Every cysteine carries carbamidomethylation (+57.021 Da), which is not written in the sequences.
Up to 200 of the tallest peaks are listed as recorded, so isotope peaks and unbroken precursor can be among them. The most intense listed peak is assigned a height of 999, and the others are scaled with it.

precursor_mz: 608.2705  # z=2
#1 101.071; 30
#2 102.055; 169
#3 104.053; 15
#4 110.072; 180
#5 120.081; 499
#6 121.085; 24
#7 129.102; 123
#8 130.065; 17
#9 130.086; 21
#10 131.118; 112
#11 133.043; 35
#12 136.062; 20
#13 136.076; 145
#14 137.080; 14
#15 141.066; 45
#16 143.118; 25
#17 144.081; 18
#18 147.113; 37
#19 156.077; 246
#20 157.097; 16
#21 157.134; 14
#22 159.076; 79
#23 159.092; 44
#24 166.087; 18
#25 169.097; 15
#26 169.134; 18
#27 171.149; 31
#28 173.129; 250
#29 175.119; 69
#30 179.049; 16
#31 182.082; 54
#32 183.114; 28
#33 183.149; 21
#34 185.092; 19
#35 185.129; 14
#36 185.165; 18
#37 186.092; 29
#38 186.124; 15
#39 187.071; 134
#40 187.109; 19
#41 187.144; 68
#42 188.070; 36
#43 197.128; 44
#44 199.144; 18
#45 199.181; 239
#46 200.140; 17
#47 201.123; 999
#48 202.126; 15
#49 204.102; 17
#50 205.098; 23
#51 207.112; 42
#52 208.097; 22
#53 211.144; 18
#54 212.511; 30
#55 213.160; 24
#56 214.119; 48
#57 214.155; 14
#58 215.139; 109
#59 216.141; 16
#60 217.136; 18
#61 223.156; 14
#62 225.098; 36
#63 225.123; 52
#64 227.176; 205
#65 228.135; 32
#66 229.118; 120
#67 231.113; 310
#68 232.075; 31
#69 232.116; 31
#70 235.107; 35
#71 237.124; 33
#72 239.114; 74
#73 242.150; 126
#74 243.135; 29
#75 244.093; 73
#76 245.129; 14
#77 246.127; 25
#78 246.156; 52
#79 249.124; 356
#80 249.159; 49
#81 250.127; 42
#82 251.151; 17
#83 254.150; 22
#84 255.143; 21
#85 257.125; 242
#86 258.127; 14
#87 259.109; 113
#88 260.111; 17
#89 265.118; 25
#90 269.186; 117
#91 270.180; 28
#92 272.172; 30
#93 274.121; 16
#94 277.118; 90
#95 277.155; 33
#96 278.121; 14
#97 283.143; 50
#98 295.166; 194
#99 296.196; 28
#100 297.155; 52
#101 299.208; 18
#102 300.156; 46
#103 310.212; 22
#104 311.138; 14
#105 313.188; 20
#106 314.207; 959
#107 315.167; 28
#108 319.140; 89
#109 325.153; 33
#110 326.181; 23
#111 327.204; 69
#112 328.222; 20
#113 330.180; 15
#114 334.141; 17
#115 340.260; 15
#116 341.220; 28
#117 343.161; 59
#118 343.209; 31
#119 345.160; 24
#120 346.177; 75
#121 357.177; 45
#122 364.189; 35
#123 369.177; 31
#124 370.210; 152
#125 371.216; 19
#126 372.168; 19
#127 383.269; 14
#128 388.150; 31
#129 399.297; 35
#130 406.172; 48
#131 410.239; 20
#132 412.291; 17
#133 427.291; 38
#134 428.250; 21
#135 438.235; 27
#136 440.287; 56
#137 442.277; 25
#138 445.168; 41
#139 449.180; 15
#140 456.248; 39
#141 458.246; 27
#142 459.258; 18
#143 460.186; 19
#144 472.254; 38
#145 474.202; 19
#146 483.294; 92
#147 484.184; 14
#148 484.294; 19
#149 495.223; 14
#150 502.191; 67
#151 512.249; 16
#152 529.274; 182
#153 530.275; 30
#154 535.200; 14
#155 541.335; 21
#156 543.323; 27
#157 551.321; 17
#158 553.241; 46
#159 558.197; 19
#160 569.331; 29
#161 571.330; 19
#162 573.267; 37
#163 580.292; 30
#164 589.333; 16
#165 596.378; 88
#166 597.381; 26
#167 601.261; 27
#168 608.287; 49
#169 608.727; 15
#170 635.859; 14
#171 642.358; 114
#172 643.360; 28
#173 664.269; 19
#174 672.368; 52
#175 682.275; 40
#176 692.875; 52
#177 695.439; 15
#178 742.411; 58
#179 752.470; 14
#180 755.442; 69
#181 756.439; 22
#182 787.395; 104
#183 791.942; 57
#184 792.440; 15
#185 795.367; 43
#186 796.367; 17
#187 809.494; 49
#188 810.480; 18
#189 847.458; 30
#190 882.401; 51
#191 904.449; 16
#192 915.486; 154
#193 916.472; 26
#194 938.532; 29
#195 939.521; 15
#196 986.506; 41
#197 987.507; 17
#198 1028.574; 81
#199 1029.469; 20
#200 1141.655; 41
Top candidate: GEFSLEFSHY, 90%
PTMs: none | Formula: C57H74N12O18 | Theoretical neutral mass: 1214.5244 Da | Explained intensity: 14% | Source protein: Elongation factor G, mitochondrial (MEF1, P25039) | Precursor neutral mass: 1214.526 Da | Peptide ends: one end was not made by the enzyme | Order taken from the database: G1-E2, L5-E6
Peaks accounted for:
102.055: immonium E
110.072: immonium H
120.081: immonium F
121.085: immonium F isotope
136.076: immonium Y
137.080: immonium Y isotope
159.076: a2
182.082: y1
187.071: b2
319.140: y2
334.141: b3
406.172: y3
553.241: y4
664.269: y5-H2O
795.367: y6
796.367: y6 isotope
882.401: y7
1029.469: y8

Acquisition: Species sampled: Saccharomyces cerevisiae. Yeast grown in YPD to OD600 1.0; bead-beater lysis; anti-FLAG or IgG bead pull-down of tagged bait; on-bead reduction, alkylation, trypsin digestion; C18 desalting; nanoLC (PepMap C18, 70 min gradient) on Q Exactive HF, DDA; Proteome Discoverer search with phosphosites. Conditions of this sample: material: affinity-purified protein complexes from cell lysate; medium: YPD rich medium; time: grown to OD600 1.0; extract: anti-FLAG or IgG bead affinity purification, on-bead trypsin digest. Enzyme used for proteolysis: trypsin. The peptide ions were fragmented by HCD; the mass spectrometer was Q Exactive HF.